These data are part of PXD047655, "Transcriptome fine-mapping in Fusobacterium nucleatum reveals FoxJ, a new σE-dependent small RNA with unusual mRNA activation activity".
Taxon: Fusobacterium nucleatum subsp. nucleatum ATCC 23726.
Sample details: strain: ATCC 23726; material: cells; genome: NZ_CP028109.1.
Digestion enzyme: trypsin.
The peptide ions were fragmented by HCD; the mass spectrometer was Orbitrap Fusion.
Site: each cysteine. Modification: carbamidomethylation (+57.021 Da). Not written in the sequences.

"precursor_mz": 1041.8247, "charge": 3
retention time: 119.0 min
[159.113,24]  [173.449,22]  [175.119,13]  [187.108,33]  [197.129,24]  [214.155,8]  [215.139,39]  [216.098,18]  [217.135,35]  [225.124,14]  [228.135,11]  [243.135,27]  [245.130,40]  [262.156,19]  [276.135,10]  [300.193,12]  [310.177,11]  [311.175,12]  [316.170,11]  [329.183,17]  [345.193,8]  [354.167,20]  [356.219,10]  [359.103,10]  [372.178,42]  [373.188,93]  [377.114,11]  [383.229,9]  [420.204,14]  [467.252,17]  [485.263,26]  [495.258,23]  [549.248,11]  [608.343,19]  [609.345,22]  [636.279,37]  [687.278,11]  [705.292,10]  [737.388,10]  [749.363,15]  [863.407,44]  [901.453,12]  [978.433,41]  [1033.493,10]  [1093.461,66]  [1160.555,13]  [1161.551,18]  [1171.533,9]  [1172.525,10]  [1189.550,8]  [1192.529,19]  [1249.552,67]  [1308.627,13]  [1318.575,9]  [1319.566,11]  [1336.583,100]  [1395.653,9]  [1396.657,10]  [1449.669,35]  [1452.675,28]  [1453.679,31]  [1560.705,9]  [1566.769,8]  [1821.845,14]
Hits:
* EIEILNTCDTLPFQISGVDDNLSENMR	very high, 99%
Formula: C131H211N35O49S2 | Calculated mass: 3122.4536 Da | Intensity explained: 71% | Cleavages seen: 17 of 26 | Species: Fusobacterium nucleatum | Neutral mass: 3122.452 Da | Residues whose order the peaks leave open: E1-I2, L5-T10, P12-Q14, N25-M26
Fragment annotation:
175.119	y1
215.139	a2
216.098	int NT
217.135	int PF-CO
225.124	b2-H2O
228.135	int LN
243.135	b2
245.130	int PF
276.135	int FQ
311.175	int LNT-H2O
329.183	int LNT
354.167	b3-H2O
356.219	int IEI
359.103	int TCD-H2O
372.178	b3
373.188	int PFQ
377.114	int TCD
420.204	y3
467.252	b4-H2O
485.263	b4
549.248	y4
636.279	y5
749.363	y6
863.407	y7
978.433	y8
1093.461	y9
1161.551	a10
1171.533	b10-H2O
1172.525	b10-NH3
1189.550	b10
1192.529	y10
1249.552	y11
1318.575	y12-H2O
1319.566	y12-NH3
1336.583	y12
1449.669	y13
1560.705	y14-NH3
1821.845	y16